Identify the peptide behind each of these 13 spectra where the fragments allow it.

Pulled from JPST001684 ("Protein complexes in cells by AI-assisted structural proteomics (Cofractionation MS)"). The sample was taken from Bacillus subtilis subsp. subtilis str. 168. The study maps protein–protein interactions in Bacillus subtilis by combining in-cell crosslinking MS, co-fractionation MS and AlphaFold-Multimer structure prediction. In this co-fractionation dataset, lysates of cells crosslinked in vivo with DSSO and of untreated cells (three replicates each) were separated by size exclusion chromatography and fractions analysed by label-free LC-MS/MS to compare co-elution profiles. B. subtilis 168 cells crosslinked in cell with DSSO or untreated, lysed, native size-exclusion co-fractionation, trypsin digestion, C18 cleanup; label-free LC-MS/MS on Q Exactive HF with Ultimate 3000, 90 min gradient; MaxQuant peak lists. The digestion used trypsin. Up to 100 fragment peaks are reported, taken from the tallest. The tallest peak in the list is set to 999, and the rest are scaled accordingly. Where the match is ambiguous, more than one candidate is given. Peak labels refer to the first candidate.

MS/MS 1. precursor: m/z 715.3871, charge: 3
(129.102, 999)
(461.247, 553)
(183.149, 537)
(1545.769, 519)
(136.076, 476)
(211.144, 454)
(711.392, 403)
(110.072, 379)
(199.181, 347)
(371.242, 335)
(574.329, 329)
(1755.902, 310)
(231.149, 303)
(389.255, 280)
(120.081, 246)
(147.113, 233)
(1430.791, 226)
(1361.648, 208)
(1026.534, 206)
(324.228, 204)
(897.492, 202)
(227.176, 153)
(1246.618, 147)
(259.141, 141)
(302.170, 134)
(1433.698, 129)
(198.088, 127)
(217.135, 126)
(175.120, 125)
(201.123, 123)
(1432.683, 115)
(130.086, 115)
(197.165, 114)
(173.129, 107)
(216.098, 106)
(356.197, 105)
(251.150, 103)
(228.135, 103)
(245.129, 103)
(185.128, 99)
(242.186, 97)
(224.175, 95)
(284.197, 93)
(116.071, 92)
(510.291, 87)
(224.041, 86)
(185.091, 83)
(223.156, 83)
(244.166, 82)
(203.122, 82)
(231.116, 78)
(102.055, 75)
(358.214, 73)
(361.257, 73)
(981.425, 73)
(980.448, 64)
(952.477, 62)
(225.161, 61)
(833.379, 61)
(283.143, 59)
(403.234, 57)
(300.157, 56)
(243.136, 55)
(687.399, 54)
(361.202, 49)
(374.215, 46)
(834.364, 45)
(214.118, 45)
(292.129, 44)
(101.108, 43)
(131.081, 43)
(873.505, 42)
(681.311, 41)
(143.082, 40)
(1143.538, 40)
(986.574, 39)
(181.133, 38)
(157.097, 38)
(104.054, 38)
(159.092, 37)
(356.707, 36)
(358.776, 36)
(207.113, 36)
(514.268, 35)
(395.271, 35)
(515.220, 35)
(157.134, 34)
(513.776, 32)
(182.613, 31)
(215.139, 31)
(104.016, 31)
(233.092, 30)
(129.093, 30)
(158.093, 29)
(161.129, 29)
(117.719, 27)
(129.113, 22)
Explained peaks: 175.120 y1 +R, 374.215 y4 +GAA, 461.247 y5 +S, 574.329 y6 +I, 711.392 y7 +H, 356.197 y7++, 897.492 y9 +SV, 1026.534 y10 +E, 513.776 y10++, 1246.618 y12 +GY, 1361.648 y13 +D, 1432.683 y14 +A, 1545.769 y15 +L, 1755.902 y17 +PI, 242.186 b2 +KL, 389.255 b3 +F, 158.093 y1-NH3, 224.175 b2-H2O, 225.161 b2-NH3, 371.242 b3-H2O, 101.108 a1, 361.257 a3, 143.082 internal-AA, 157.134 internal-LA-CO, 173.129 internal-IS-CO, 183.149 internal-PI-CO, 185.128 internal-LA, 198.088 internal-SGA-H2O, 199.181 internal-IL-CO, 201.123 internal-IS, 211.144 internal-PI, 216.098 internal-SGA, 217.135 internal-FP-CO, 223.156 internal-HI-CO, 227.176 internal-IL, 245.129 internal-FP, 251.150 internal-HI, 300.157 internal-LAD, 324.228 internal-PIL, 358.214 internal-LFP, 510.291 internal-PILAD, 102.055 Imm-E, 110.072 Imm-H, 120.081 Imm-F, 129.113 Imm-R, 136.076 Imm-Y, 1433.698 y14 13C
Sequence: KLFPILADGYESVHISGAAR (confidence 0.99)
Formula: C98H154N26O28
Monoisotopic mass: 2143.1426 Da
Source protein: Uncharacterized oxidoreductase YurR (yurR, O32159)
Organism: Bacillus subtilis

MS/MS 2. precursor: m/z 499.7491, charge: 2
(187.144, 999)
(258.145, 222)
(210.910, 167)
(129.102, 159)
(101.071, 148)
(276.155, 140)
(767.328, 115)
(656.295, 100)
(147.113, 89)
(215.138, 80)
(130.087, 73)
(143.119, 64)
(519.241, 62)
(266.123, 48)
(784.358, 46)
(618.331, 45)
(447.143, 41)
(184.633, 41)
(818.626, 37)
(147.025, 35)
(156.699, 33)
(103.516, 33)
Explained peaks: 147.113 y1 +K, 276.155 y2 +E, 519.241 y4 +QD, 656.295 y5 +H, 784.358 y6 +Q, 215.138 b2 +TI, 129.102 y1-H2O, 130.087 y1-NH3, 258.145 y2-H2O, 767.328 y6-NH3, 187.144 a2, 266.123 internal-QH, 101.071 Imm-Q
Sequence: TIQHQDEK (confidence 0.99)
Formula: C41H67N13O16
Monoisotopic mass: 997.4829 Da
Source protein: HTH-type transcriptional regulator IolR (iolR, P46337)
Organism: Bacillus subtilis

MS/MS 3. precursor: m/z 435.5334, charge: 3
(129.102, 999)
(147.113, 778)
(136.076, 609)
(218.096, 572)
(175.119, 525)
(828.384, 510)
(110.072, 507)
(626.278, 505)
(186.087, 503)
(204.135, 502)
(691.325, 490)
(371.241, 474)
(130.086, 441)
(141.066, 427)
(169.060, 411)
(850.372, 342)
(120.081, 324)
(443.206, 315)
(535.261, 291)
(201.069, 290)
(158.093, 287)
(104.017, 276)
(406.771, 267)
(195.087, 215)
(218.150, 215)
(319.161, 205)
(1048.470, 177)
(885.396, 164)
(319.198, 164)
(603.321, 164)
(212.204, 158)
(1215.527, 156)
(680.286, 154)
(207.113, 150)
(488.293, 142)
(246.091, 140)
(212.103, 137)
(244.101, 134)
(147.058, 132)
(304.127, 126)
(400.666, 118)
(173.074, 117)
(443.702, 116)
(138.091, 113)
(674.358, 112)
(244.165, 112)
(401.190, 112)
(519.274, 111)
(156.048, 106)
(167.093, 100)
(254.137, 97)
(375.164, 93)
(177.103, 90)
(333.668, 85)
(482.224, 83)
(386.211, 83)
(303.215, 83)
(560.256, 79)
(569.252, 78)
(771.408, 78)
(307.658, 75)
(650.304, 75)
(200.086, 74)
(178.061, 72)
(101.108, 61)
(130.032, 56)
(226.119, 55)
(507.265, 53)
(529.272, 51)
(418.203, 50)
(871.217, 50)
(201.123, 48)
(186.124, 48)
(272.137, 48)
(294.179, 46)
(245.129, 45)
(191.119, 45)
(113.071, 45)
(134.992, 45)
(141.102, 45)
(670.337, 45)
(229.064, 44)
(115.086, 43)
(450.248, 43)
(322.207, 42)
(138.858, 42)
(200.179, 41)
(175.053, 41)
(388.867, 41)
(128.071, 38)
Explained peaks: 147.113 y1 +K, 218.150 y2 +A, 319.198 y3 +T, 519.274 y5 +AE, 691.325 y7 +GD, 828.384 y8 +H, 443.206 y9++ +G, 1048.470 y10 +Y, 560.256 y11++ +A, 186.087 b2 +AN, 129.102 y1-H2O, 130.086 y1-NH3, 201.123 y2-NH3, 1215.527 y12-H2O, 169.060 b2-NH3, 158.093 a2, 101.108 Imm-K, 110.072 Imm-H, 136.076 Imm-Y
Sequence: ANAYGHGDAETAK (confidence 0.99)
Formula: C54H81N17O21
Monoisotopic mass: 1303.5793 Da
Source protein: Alanine racemase 1 (alr1, P10725)
Organism: Bacillus subtilis

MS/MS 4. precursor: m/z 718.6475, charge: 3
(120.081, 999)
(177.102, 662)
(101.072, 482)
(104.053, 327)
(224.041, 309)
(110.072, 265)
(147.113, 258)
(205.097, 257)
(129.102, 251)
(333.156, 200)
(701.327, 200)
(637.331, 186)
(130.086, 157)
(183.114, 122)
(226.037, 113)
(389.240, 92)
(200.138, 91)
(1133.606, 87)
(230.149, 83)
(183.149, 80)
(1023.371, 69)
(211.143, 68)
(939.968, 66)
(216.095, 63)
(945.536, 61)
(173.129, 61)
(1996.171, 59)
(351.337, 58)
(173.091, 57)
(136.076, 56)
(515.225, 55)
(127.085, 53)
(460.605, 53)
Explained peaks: 147.113 y1 +K, 701.327 y5, 205.097 b2 +GF, 333.156 b3 +Q, 129.102 y1-H2O, 130.086 y1-NH3, 230.149 y2-CH4SO, 637.331 y5-CH4SO, 515.225 b10-NH3++, 177.102 a2, 101.072 Imm-Q, 104.053 Imm-M, 110.072 Imm-H, 120.081 Imm-F, 136.076 Imm-Y
Sequence: GFQVADFSGHEYDPYFM[Oxidation]K (confidence 0.60); or none of these (confidence 0.40)

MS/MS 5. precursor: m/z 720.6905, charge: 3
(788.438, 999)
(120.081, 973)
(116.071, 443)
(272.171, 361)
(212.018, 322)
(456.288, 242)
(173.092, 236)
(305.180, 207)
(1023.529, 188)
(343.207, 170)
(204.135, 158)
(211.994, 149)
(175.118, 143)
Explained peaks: 175.118 y1 +R, 272.171 y2 +P, 343.207 y3 +A, 456.288 y4 +L, 788.438 y7 +GFQ, 120.081 Imm-F
Sequence: LSGGDIGEANEETVGFQLAPR (confidence 0.90)
Formula: C92H146N26O34
Monoisotopic mass: 2159.0495 Da
Source protein: Single-stranded-DNA-specific exonuclease RecJ (recJ, O32044)
Organism: Bacillus subtilis

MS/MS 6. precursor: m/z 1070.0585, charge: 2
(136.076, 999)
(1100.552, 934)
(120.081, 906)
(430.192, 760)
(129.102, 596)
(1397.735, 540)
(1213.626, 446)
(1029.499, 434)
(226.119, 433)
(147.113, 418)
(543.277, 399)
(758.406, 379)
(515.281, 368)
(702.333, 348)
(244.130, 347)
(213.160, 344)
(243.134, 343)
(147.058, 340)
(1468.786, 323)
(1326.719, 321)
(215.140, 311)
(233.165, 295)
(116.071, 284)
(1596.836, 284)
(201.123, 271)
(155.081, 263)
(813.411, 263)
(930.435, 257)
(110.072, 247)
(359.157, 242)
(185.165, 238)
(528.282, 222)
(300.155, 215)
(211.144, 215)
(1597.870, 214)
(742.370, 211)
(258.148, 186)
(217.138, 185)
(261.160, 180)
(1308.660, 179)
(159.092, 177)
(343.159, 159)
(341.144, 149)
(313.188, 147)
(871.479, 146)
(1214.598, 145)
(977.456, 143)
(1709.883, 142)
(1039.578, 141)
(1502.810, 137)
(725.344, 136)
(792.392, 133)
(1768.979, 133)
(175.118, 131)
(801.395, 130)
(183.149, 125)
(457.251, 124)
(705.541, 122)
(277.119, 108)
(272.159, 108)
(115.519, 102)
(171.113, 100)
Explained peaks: 147.113 y1 +K, 457.251 y3 +FY, 528.282 y4 +A, 702.333 y5 +C[+71.0371], 801.395 y6 +V, 930.435 y7 +E, 1029.499 y8 +V, 1100.552 y9 +A, 1213.626 y10 +L, 1326.719 y11 +L, 1397.735 y12 +A, 1468.786 y13 +A, 1596.836 y14 +Q, 244.130 b2 +DK, 359.157 b3 +D, 430.192 b4 +A, 543.277 b5 +I, 742.370 b7 +QA, 813.411 b8 +A, 1039.578 b10 +LL, 129.102 y1-H2O, 226.119 b2-H2O, 341.144 b3-H2O, 725.344 b7-NH3, 515.281 a5, 171.113 internal-AV, 300.155 internal-DAI, 313.188 internal-AIQ, 120.081 Imm-F, 136.076 Imm-Y
Sequence: DKDAIQAALLAVEVC[+71.0371]AFYK (confidence 0.90)
Source protein: Phosphoglucomutase (pgcA, P18159)
Organism: Bacillus subtilis

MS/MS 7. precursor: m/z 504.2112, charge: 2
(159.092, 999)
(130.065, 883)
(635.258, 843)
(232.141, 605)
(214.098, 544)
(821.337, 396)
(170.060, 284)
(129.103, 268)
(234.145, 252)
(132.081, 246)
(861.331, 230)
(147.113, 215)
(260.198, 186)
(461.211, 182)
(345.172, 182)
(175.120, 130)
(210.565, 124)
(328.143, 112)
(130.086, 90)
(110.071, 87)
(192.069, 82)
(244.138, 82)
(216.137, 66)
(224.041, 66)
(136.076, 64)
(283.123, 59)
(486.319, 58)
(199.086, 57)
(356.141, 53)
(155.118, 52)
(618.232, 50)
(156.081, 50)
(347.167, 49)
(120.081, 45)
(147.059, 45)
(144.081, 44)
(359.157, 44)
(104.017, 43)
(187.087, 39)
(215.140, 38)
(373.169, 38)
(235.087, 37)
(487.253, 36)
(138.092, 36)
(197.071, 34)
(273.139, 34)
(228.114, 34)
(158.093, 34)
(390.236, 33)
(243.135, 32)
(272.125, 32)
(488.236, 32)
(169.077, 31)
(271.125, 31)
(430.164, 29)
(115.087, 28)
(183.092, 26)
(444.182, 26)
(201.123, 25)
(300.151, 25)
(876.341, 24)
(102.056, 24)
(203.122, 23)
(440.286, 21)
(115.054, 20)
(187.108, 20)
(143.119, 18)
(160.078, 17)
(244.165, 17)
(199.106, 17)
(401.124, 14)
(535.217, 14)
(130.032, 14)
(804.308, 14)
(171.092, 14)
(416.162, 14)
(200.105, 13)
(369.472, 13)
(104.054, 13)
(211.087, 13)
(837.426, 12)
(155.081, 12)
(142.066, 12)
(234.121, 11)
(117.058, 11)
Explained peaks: 175.120 y1 +R, 232.141 y2 +G, 347.167 y3 +D, 461.211 y4 +N, 635.258 y5 +C[+71.0371], 821.337 y6 +W, 373.169 b2 +WW, 158.093 y1-NH3, 444.182 y4-NH3, 618.232 y5-NH3, 804.308 y6-NH3, 345.172 a2, 159.092 Imm-W
Sequence: WWC[+71.0371]NDGR (confidence 0.90)
Source protein: Lysozyme C (LYZ, P00698)
Organism: Gallus gallus

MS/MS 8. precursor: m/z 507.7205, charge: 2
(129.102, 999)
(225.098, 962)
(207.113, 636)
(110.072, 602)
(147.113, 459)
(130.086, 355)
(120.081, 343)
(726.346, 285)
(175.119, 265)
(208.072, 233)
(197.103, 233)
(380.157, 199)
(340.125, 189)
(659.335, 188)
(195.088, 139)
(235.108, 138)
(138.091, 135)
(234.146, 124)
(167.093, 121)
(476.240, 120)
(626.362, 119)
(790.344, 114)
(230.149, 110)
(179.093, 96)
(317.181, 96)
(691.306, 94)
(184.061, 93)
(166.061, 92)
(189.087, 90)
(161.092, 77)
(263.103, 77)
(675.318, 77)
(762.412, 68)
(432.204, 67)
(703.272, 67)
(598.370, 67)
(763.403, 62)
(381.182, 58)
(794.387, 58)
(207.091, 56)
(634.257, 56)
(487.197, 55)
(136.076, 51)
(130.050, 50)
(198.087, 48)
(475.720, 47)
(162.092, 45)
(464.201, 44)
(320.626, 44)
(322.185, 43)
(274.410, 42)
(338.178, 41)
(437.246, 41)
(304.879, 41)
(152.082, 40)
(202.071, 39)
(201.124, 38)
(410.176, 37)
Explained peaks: 147.113 y1 +K, 381.182 y3 +SM[Oxidation], 675.318 y5 +FF, 790.344 y6 +D, 464.201 y7++ +H, 225.098 b2 +SH, 340.125 b3 +D, 487.197 b4 +F, 634.257 b5 +F, 129.102 y1-H2O, 130.086 y1-NH3, 230.149 y2-CH4SO, 317.181 y3-CH4SO, 726.346 y6-CH4SO, 432.204 y7-CH4SO++, 197.103 a2, 475.720 parent-CH4SO++, 207.113 internal-FS-CO, 235.108 internal-FS, 263.103 internal-DF, 110.072 Imm-H, 120.081 Imm-F
Sequence: SHDFFSM[Oxidation]K (confidence 0.99)
Formula: C45H63N11O14S
Monoisotopic mass: 1013.4277 Da
Source protein: Ribonucleoside-diphosphate reductase subunit beta (nrdF, P50621)
Organism: Bacillus subtilis

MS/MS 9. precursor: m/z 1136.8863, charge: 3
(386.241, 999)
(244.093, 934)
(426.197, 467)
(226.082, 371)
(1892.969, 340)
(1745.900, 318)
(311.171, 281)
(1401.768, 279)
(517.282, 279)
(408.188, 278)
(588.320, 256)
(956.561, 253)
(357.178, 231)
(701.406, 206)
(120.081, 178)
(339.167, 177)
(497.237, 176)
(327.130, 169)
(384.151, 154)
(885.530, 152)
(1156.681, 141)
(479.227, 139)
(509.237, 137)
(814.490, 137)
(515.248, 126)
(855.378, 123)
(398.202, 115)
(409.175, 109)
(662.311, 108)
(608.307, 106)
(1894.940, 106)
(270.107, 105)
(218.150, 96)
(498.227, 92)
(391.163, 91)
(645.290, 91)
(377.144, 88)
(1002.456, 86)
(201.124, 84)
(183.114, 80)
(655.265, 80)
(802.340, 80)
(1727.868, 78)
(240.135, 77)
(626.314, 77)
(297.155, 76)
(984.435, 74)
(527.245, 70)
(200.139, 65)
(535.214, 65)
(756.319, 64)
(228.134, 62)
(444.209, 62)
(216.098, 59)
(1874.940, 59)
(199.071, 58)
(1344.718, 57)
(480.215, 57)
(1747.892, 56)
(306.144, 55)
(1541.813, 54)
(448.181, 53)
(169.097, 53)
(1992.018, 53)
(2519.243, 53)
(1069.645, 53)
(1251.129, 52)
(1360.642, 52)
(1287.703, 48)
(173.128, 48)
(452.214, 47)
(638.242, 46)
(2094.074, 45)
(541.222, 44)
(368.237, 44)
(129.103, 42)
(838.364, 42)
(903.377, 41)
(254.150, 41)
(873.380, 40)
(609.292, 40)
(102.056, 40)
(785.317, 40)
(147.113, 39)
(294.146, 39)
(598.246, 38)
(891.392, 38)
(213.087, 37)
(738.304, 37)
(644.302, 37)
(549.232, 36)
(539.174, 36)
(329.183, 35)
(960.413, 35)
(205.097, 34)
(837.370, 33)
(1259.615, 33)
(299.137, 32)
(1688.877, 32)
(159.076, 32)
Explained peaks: 147.113 y1 +K, 218.150 y2 +A, 386.241 y4 +PA, 517.282 y5 +M, 588.320 y6 +A, 701.406 y7 +L, 814.490 y8 +L, 885.530 y9 +A, 956.561 y10 +A, 1069.645 y11 +I, 1156.681 y12 +S, 1287.703 y13 +M, 1401.768 y15 +GG, 1688.877 y18 +ESA, 1745.900 y19 +G, 1892.969 y20 +F, 1992.018 y21 +V, 244.093 b2 +EN, 357.178 b3 +I, 444.209 b4 +S, 515.248 b5 +A, 662.311 b6 +F, 891.392 b9 +GGD, 129.103 y1-H2O, 200.139 y2-H2O, 201.124 y2-NH3, 1541.813 y17-H2O, 1727.868 y19-H2O, 1874.940 y20-H2O, 1251.129 y26-NH3++, 226.082 b2-H2O, 339.167 b3-H2O, 426.197 b4-H2O, 497.237 b5-H2O, 498.227 b5-NH3, 644.302 b6-H2O, 645.290 b6-NH3, 873.380 b9-H2O, 102.056 a1, 216.098 a2, 329.183 a3, 159.076 internal-SA, 169.097 internal-PA, 205.097 internal-FG, 213.087 internal-DP, 228.134 internal-NI, 240.135 internal-PAA, 270.107 internal-GDP, 306.144 internal-SAF, 327.130 internal-PDN, 377.144 internal-FGGD, 527.245 internal-PDNVT, 626.314 internal-PDNVTV, 120.081 Imm-F
Sequence: ENISAFGGDPDNVTVFGESAGGMSIAALLAMPAAK (confidence 0.99)
Formula: C148H234N38O50S2
Monoisotopic mass: 3407.6377 Da
Source protein: Para-nitrobenzyl esterase (pnbA, P37967)
Organism: Bacillus subtilis

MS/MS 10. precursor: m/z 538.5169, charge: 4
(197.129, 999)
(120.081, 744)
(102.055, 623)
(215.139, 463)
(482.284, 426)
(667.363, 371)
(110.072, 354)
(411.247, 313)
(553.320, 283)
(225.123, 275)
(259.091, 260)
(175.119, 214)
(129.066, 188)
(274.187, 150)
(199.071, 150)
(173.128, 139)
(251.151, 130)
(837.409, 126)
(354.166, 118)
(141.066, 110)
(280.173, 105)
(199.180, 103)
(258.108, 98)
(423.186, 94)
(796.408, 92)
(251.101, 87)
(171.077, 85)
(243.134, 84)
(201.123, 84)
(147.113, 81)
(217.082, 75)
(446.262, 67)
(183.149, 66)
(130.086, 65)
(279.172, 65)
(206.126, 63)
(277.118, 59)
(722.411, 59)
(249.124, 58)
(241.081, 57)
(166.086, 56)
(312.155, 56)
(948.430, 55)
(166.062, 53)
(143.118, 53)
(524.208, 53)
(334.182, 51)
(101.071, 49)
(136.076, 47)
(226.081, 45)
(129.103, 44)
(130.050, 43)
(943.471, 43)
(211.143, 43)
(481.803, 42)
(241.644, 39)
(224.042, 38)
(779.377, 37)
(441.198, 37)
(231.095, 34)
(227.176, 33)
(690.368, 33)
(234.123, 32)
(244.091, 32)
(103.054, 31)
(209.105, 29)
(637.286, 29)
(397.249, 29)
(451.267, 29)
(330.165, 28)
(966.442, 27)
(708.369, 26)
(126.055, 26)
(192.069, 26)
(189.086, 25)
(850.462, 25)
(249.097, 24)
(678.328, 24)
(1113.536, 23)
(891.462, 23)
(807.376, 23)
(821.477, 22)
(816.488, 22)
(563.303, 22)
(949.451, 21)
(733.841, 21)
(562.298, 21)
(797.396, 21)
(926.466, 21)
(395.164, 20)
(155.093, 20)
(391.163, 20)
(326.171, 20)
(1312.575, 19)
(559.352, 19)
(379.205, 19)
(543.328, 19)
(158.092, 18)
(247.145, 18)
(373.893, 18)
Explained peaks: 175.119 y1 +R, 274.187 y2 +V, 411.247 y3 +H, 206.126 y3++, 482.284 y4 +A, 241.644 y4++, 553.320 y5 +A, 667.363 y6 +N, 334.182 y6++, 796.408 y7 +E, 943.471 y8 +F, 733.841 y12++, 243.134 b2 +EL, 678.328 b11++, 158.092 y1-NH3, 779.377 y7-NH3, 225.123 b2-H2O, 354.166 b3-H2O, 441.198 b4-H2O, 102.055 a1, 215.139 a2, 173.128 internal-SL-CO, 189.086 internal-ES-CO, 199.071 internal-ES-H2O, 199.180 internal-LI-CO, 201.123 internal-SL, 209.105 internal-AH, 217.082 internal-ES, 226.081 internal-EN-H2O, 227.176 internal-LI, 231.095 internal-EE-CO, 241.081 internal-EE-H2O, 244.091 internal-EN, 249.124 internal-EF-CO, 251.151 internal-IH, 258.108 internal-QE, 259.091 internal-EE, 277.118 internal-EF, 312.155 internal-LES-H2O, 330.165 internal-LES, 391.163 internal-FEN, 395.164 internal-HQE, 451.267 internal-SLIH, 524.208 internal-HQEE, 101.071 Imm-Q, 110.072 Imm-H, 120.081 Imm-F
Sequence: ELESLIHQEEFENAAHVR (confidence 0.99)
Formula: C93H143N27O32
Monoisotopic mass: 2150.0392 Da
Source protein: Protein-arginine kinase activator protein (mcsA, P37569)
Organism: Bacillus subtilis

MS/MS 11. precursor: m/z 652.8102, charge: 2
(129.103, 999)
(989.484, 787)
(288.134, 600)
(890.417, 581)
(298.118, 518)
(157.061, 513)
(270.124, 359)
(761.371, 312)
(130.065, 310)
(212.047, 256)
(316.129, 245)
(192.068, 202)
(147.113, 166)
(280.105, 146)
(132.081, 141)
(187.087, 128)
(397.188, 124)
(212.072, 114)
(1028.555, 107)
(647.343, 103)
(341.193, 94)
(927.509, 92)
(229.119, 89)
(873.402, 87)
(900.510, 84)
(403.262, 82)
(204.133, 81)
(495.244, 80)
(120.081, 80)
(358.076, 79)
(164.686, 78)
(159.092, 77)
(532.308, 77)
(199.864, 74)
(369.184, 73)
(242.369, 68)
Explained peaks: 147.113 y1 +K, 403.262 y3 +QK, 532.308 y4 +E, 647.343 y5 +D, 761.371 y6 +N, 890.417 y7 +E, 989.484 y8 +V, 495.244 y8++, 316.129 b2 +EW, 129.103 y1-H2O, 873.402 y7-NH3, 298.118 b2-H2O, 397.188 b3-H2O, 288.134 a2, 229.119 internal-VE, 159.092 Imm-W
Sequence: EWVENDEQKK (confidence 0.99)
Formula: C56H85N15O21
Monoisotopic mass: 1303.6044 Da
Source protein: DNA polymerase I (polA, O34996)
Organism: Bacillus subtilis

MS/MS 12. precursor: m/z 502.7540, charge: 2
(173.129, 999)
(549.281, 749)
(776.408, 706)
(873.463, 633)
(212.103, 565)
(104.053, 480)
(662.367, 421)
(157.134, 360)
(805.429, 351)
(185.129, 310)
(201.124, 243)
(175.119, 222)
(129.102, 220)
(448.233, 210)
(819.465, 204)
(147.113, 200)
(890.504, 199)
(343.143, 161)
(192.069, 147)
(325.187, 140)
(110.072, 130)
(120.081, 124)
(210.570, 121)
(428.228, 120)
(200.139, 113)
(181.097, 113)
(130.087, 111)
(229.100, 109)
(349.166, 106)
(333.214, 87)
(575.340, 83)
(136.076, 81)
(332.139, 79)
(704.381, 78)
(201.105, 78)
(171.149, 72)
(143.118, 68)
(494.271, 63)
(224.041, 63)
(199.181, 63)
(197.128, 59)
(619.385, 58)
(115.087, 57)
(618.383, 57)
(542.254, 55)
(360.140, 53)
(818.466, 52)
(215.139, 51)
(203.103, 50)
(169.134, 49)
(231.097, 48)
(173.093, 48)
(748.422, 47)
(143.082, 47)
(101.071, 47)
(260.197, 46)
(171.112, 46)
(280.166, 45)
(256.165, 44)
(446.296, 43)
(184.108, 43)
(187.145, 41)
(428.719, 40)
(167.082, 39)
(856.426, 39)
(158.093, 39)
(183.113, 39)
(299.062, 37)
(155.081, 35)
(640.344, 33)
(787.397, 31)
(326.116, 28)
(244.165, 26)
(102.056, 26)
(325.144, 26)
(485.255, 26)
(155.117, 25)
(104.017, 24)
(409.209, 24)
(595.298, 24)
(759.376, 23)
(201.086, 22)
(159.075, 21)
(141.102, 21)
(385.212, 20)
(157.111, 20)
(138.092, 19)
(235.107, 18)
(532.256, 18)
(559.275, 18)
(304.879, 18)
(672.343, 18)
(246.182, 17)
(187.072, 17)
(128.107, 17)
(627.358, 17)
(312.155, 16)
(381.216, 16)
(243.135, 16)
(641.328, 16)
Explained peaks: 175.119 y1 +R, 349.166 y2 +C[+71.0371], 448.233 y3 +V, 549.281 y4 +T, 662.367 y5 +I, 776.408 y6 +N, 873.463 y7 +P, 229.100 b2 +MP, 343.143 b3 +N, 158.093 y1-NH3, 332.139 y2-NH3, 532.256 y4-NH3, 759.376 y6-NH3, 428.228 y7-H2O++, 428.719 y7-NH3++, 326.116 b3-NH3, 201.105 a2, 325.187 internal-PNI, 104.053 Imm-M
Sequence: MPNITVC[+71.0371]R (confidence 0.90)
Source protein: Transcriptional repressor CcpN (ccpN, O34994)
Organism: Bacillus subtilis

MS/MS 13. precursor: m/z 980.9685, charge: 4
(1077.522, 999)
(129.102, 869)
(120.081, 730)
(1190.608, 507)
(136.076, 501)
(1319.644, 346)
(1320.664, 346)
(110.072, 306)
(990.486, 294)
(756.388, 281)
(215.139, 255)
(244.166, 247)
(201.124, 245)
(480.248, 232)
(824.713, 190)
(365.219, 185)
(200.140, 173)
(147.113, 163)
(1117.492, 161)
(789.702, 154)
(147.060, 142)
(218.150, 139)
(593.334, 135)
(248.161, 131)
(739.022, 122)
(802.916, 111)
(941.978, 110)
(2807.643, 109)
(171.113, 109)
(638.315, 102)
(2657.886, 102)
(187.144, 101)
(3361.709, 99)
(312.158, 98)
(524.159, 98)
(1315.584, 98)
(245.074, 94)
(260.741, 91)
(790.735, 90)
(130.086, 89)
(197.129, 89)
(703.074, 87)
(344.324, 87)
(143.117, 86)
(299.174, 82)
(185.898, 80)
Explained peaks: 147.113 y1 +K, 218.150 y2 +A, 365.219 y3 +F, 480.248 y4 +D, 593.334 y5 +L, 756.388 y6 +Y, 990.486 y8 +SF, 1077.522 y9 +S, 1190.608 y10 +L, 1319.644 y11 +E, 200.140 b2 +KA, 1117.492 b9, 129.102 y1-H2O, 130.086 y1-NH3, 201.124 y2-NH3, 143.117 internal-AV-CO, 171.113 internal-AV, 187.144 internal-TI-CO, 197.129 internal-TI-H2O, 215.139 internal-TI, 110.072 Imm-H, 120.081 Imm-F, 136.076 Imm-Y
Sequence: KAYDEYEFAVVYHSIHNFC[+71.0371]TIELSSFYLDFAK (confidence 0.90)
Source protein: Isoleucine--tRNA ligase (ileS, Q45477)
Organism: Bacillus subtilis